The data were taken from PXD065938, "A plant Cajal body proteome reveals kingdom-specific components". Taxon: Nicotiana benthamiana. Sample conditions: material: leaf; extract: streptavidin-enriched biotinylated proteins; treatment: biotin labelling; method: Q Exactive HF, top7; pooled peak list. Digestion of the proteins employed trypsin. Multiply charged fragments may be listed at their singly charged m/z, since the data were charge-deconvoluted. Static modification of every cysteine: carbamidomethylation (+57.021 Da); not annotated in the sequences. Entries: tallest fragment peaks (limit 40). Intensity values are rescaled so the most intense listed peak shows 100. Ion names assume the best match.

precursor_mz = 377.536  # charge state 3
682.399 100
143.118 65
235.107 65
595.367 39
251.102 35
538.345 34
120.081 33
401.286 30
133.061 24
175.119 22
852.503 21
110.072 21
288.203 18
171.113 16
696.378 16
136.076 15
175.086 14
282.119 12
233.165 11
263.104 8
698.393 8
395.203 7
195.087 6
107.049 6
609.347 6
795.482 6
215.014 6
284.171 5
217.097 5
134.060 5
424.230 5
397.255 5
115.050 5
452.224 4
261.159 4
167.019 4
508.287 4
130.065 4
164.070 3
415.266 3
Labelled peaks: none
Putative peptide: no reliable match